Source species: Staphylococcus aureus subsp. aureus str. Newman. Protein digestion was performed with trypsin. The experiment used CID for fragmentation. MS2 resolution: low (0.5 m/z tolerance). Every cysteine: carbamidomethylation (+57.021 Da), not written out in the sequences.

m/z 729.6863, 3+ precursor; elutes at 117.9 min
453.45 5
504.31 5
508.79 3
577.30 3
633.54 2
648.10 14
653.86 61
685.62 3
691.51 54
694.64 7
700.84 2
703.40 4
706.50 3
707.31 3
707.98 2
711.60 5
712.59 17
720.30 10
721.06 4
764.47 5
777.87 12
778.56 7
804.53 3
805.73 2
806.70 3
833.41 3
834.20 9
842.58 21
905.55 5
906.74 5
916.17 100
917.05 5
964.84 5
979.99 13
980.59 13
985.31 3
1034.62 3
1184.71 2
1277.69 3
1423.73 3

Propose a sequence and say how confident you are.
- DIKFEMPYEEAKEWMLK 0.99

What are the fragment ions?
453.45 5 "y7++"
504.31 5 "b4+"
508.79 3 "y8-H2O++"
577.30 3 "unknown"
633.54 2 "unknown"
648.10 14 "y15-H2O+++ or y15-NH3+++"
653.86 61 "y15+++"
685.62 3 "unknown"
691.51 54 "y16+++"
694.64 7 "unknown"
700.84 2 "unknown"
703.40 4 "y11-H2O++"
706.50 3 "y5+"
707.31 3 "unknown"
707.98 2 "unknown"
711.60 5 "unknown"
712.59 17 "y11++"
720.30 10 "unknown"
721.06 4 "unknown"
764.47 5 "b6+"
777.87 12 "y12++"
778.56 7 "unknown"
804.53 3 "unknown"
805.73 2 "unknown"
806.70 3 "unknown"
833.41 3 "unknown"
834.20 9 "unknown"
842.58 21 "y13++"
905.55 5 "y7+"
906.74 5 "unknown"
916.17 100 "y14++"
917.05 5 "unknown"
964.84 5 "unknown"
979.99 13 "y15++"
980.59 13 "unknown"
985.31 3 "unknown"
1034.62 3 "y8+"
1184.71 2 "unknown"
1277.69 3 "unknown"
1423.73 3 "y11+"

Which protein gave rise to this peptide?
Oligopeptidase F (NWMN_0870, A0A0H3KBV6), residues 314 to 330.

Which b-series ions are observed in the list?
b4 and b6.

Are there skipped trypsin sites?
Missed cleavages: 2; C-terminal to K3 and K12.